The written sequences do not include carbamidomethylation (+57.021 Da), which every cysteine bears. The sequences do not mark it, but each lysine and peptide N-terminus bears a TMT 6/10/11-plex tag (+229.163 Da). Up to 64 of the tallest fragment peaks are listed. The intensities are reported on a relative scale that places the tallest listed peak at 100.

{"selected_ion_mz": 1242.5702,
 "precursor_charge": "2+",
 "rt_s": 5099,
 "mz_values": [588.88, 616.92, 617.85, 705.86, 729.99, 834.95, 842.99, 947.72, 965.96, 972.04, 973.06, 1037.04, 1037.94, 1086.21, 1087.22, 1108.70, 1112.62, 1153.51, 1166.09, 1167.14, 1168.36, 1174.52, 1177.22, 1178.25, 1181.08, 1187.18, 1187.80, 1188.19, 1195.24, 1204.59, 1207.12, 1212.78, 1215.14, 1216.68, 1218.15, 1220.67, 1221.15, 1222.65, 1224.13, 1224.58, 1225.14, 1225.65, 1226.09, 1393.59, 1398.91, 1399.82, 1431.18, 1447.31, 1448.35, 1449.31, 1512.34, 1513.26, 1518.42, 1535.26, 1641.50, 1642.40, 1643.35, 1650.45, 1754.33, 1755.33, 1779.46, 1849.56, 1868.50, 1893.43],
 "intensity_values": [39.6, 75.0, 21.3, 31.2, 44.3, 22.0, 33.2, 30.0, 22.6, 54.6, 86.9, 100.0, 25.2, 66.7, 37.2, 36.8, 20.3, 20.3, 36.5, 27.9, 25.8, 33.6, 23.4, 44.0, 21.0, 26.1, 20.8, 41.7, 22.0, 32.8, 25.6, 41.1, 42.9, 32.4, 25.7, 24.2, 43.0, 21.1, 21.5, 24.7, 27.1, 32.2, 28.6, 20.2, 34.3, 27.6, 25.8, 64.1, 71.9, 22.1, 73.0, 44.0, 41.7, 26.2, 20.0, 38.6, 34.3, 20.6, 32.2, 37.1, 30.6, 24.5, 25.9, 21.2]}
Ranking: {"GGSGELLENTMEAMENSMAQR": "very high"}
PTMs: only the fixed ones | Calculated monoisotopic mass: 2483.1293 Da | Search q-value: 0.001 | Species: Homo sapiens | Neutral mass: 2483.126 Da | Order not fixed by the main ion series: G1-E5, N16-R21
Peak labels:
* 616.92 = b(5)
* 617.85 = b(5) iso1
* 705.86 = y(6)
* 729.99 = b(6)
* 834.95 = y(7)
* 842.99 = b(7)
* 965.96 = y(8)
* 972.04 = b(8)
* 1037.04 = y(9)
* 1037.94 = y(9) iso1
* 1086.21 = b(9)
* 1087.22 = b(9) iso1
* 1166.09 = y(10)
* 1167.14 = y(10) iso1
* 1187.18 = b(10)
* 1447.31 = b(12)
* 1448.35 = b(12) iso1
* 1512.34 = y(13)
* 1513.26 = y(13) iso1
* 1518.42 = b(13)
* 1641.50 = y(14)
* 1754.33 = y(15)
* 1755.33 = y(15) iso1
* 1849.56 = y(16)-H2O

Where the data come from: In terms of species, the sample is from Homo sapiens. Lens capsule and aqueous humor from cataract surgery patients with exfoliation syndrome or exfoliation glaucoma were compared with cataract controls using TMT proteomics. The aim was to define the composition of exfoliation material and find biomarkers. Sample details: material: lens capsule; fraction: 21% acetonitrile elution step. Peptides were produced with trypsin as the protease. Note that the data were acquired on Orbitrap Fusion with CID fragmentation. Expect fragment mass errors of up to 0.5 m/z.